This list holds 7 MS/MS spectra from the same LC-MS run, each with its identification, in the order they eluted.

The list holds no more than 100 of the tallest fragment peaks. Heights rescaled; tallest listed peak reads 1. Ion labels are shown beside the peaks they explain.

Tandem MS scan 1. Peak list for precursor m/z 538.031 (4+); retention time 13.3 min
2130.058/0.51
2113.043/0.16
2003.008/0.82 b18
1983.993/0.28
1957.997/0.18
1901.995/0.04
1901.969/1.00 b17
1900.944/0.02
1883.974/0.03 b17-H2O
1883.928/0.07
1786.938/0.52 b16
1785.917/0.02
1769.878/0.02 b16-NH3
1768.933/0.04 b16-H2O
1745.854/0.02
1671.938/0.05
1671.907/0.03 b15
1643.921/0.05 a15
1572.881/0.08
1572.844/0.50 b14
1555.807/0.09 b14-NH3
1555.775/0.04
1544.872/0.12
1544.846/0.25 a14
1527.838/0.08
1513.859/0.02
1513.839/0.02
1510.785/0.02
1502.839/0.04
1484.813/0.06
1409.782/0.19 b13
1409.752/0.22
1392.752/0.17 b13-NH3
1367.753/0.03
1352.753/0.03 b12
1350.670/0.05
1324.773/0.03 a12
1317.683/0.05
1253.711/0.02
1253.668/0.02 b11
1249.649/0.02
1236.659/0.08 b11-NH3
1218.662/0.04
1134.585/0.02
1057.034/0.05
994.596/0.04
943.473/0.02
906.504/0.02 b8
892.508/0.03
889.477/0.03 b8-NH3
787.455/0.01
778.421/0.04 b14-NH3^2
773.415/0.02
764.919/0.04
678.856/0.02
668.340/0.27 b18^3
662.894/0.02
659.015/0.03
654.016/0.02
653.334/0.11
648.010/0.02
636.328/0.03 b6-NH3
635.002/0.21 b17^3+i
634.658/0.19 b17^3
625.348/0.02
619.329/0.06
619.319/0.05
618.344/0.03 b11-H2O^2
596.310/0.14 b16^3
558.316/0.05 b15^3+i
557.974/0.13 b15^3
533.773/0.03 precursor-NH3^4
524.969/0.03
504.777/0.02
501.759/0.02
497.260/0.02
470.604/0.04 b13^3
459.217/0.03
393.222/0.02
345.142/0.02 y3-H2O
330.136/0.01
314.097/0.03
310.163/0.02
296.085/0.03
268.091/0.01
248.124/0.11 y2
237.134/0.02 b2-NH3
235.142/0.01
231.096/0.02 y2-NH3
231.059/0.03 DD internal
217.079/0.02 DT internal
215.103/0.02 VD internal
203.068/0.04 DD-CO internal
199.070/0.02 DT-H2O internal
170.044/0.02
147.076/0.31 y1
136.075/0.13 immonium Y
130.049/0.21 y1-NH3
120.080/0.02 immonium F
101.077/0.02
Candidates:
1. RPGRGEPRFISVGYVDDTQ | 0.99
Theoretical neutral mass: 2148.0712 Da | Measured neutral mass: 2148.095 Da
Another precursor seems to contribute: KKYRGFTIPEAFR [z=3] - 393.222: y3, 619.319: y5, 994.596: b8, 1484.813: y12

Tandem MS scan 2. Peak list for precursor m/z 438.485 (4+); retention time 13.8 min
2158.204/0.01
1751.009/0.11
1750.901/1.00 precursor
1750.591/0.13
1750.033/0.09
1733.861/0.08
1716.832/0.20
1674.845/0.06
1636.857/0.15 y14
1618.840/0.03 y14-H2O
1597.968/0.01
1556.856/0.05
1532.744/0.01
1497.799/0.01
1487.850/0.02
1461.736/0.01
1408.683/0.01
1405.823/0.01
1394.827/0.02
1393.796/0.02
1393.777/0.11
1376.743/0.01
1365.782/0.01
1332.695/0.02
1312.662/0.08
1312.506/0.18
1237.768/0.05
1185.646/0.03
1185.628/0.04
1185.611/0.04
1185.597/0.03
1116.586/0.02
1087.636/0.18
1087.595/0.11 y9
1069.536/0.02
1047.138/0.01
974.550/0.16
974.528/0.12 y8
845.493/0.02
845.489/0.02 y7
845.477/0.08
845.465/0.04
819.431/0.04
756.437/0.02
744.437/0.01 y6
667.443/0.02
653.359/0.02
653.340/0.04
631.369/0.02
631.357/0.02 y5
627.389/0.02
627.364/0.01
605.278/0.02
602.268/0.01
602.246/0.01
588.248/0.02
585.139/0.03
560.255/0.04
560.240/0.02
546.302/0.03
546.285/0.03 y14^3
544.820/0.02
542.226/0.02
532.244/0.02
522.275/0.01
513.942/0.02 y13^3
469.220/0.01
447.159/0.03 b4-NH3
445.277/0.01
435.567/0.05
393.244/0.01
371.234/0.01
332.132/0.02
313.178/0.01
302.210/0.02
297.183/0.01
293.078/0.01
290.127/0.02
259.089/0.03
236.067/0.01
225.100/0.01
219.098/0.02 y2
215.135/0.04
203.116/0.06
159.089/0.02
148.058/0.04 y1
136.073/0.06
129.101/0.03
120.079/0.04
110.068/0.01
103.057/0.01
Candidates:
1. NPDHSIIETLRQKAE | 0.90
Theoretical neutral mass: 1749.9010 Da | Measured neutral mass: 1749.911 Da

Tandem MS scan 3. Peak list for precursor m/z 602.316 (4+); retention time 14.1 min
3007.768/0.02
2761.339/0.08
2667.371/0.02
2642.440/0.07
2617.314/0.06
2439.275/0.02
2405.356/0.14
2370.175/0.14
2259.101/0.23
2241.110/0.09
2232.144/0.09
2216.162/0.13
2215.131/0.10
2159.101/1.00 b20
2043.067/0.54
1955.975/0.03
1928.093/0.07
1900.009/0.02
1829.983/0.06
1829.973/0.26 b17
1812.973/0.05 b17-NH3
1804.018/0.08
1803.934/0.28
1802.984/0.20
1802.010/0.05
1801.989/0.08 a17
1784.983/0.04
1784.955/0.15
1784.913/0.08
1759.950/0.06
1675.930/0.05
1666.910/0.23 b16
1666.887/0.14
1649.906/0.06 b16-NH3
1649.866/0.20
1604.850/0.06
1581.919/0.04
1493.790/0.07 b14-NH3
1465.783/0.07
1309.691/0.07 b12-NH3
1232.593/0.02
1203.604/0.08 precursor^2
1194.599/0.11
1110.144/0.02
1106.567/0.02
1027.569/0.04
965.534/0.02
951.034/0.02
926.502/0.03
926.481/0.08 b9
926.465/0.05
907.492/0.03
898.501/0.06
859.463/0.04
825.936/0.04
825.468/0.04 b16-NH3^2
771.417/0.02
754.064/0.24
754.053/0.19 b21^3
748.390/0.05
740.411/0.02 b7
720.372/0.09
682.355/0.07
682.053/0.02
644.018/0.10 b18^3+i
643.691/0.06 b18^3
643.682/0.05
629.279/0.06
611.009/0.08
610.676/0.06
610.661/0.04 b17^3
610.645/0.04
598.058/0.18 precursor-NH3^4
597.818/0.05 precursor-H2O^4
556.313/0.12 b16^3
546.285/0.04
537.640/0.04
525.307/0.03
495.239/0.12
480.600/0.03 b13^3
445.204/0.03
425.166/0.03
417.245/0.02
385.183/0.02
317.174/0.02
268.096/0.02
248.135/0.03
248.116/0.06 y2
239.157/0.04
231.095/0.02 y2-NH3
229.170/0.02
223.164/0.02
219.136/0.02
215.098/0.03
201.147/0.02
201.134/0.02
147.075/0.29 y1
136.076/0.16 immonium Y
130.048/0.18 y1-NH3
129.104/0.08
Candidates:
1. SVSRPGRGEPRFIAVGYVDDTQ | 0.90
Theoretical neutral mass: 2405.2088 Da | Measured neutral mass: 2405.235 Da

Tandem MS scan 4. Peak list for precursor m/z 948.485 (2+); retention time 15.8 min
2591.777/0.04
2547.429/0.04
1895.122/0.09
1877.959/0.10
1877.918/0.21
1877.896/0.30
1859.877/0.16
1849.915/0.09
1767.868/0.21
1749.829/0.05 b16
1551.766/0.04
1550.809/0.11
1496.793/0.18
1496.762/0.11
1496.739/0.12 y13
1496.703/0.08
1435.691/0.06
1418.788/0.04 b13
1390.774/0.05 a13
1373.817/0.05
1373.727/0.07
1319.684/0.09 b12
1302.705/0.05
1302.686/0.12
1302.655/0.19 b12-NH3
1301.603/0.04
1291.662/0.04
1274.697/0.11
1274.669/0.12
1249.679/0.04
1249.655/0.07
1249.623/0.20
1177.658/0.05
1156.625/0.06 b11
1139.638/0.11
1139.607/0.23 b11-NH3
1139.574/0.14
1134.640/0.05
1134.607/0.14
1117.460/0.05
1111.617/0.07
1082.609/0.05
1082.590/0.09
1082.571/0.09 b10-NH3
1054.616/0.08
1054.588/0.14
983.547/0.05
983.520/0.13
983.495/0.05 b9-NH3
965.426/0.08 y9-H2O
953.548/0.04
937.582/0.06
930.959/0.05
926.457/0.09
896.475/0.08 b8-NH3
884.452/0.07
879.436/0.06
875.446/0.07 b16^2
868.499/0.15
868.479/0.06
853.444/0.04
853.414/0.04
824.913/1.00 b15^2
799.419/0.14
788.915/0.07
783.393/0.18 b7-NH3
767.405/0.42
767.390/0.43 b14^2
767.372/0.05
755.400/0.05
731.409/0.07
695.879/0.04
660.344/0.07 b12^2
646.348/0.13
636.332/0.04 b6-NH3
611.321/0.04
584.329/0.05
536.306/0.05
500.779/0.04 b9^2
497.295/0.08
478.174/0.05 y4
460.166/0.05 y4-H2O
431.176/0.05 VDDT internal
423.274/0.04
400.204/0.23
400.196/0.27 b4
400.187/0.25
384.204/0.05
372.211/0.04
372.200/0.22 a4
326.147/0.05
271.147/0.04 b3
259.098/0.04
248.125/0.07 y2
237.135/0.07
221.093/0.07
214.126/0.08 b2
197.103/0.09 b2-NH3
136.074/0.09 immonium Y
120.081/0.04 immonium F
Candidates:
1. GRGEPRFISVGYVDDTQ | 0.99
Theoretical neutral mass: 1894.9173 Da | Measured neutral mass: 1894.955 Da

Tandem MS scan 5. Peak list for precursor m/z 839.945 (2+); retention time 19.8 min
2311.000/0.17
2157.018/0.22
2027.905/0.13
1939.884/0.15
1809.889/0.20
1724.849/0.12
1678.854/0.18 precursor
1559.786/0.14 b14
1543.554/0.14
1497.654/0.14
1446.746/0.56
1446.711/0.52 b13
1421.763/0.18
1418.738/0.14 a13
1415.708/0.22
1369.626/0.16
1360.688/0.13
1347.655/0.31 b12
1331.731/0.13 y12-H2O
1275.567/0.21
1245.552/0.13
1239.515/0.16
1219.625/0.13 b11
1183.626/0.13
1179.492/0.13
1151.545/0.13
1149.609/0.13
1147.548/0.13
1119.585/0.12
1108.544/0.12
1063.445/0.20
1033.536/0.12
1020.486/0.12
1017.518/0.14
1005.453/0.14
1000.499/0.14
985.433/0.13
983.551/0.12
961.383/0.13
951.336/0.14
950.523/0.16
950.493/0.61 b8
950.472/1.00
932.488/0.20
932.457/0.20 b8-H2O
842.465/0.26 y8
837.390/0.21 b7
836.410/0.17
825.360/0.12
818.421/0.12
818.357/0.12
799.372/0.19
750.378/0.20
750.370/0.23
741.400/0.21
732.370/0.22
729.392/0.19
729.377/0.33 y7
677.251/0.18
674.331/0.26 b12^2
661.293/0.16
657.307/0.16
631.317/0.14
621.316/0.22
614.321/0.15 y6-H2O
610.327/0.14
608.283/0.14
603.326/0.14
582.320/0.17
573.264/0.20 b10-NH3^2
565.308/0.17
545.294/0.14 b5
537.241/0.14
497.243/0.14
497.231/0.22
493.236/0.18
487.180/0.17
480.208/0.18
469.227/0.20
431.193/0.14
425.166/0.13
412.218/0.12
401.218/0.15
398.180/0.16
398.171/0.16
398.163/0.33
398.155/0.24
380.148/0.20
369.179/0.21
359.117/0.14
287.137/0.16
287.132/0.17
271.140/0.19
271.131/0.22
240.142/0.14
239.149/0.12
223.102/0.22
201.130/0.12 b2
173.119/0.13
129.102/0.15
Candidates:
1. SLEKSYELPDGQVIT | 0.99
Theoretical neutral mass: 1677.8461 Da | Measured neutral mass: 1677.875 Da

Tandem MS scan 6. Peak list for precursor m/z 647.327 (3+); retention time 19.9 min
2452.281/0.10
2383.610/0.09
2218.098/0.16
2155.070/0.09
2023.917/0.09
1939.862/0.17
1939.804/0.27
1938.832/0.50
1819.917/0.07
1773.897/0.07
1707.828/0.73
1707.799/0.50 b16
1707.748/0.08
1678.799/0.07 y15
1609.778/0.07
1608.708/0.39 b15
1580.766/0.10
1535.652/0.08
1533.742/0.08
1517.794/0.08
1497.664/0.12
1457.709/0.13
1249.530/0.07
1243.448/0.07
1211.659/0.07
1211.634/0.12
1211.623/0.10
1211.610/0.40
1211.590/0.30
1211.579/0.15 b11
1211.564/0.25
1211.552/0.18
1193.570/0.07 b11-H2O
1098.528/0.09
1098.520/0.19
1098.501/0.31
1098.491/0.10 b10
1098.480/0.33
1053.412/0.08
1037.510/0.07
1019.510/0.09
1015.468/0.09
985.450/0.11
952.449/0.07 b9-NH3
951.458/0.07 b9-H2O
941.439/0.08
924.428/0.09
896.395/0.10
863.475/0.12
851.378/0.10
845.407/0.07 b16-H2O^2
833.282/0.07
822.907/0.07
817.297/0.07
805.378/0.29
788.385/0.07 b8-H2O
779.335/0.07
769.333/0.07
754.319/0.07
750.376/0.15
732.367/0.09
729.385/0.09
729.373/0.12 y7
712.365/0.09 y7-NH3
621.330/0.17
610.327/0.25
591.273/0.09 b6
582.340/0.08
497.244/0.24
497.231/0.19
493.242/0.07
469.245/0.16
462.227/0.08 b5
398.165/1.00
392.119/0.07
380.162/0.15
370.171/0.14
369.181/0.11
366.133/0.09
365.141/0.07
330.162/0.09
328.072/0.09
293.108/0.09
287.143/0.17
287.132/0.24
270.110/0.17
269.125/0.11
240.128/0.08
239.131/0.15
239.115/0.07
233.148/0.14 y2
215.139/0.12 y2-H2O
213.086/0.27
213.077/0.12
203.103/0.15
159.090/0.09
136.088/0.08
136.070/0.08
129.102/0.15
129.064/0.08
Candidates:
1. SSSSLEKSYELPDGQVIT | 0.90
Theoretical neutral mass: 1938.9422 Da | Measured neutral mass: 1938.959 Da

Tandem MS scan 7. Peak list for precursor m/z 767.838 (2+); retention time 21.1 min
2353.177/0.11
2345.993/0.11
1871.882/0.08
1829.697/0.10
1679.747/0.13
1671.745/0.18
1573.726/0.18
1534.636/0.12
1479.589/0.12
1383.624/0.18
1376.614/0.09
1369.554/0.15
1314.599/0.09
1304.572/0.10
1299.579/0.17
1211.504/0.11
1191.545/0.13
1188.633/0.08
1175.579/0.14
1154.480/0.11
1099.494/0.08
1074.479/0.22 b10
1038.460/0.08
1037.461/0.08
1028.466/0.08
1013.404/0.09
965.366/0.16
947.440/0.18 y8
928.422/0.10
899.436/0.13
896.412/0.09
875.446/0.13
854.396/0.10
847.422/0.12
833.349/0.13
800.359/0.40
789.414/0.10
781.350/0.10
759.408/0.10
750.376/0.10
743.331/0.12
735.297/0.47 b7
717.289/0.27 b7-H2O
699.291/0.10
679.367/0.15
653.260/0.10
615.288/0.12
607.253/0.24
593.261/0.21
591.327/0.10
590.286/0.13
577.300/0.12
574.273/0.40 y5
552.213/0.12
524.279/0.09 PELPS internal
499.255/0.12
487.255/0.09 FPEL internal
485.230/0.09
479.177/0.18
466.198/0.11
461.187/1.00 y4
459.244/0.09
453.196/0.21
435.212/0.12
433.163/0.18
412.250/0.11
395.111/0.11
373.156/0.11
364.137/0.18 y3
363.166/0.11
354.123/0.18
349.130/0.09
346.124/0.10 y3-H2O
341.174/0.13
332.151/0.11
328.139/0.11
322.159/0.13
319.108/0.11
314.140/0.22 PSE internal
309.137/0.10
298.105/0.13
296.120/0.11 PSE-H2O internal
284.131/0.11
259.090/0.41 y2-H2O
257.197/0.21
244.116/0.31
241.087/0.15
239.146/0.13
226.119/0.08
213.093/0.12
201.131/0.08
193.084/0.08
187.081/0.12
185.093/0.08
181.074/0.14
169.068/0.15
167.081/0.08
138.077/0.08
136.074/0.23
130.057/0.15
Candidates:
1. EGGQESFPELPSEE | 0.90
Theoretical neutral mass: 1533.6471 Da | Measured neutral mass: 1533.661 Da

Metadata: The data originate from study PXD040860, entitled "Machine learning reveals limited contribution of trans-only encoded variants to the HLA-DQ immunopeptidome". The biological source of the sample is Homo sapiens. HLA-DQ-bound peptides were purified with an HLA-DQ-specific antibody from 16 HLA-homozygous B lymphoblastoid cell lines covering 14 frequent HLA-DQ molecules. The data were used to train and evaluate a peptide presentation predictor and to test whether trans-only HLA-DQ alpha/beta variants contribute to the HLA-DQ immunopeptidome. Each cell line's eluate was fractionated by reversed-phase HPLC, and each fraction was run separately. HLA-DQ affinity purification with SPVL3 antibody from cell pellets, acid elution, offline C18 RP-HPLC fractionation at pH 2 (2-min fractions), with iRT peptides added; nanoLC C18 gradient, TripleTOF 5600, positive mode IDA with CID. Sample details: run type: fraction series; strain: IHW09061; material: HLA-homozygous B lymphoblastoid cells; medium: RPMI with 15% fetal bovine serum and sodium pyruvate; extract: HLA-DQ-bound peptides (SPVL3 antibody affinity eluate); fraction: RP-HPLC fraction 21. There was no protease digestion in this experiment. Mass spectrometer used: TripleTOF 5600.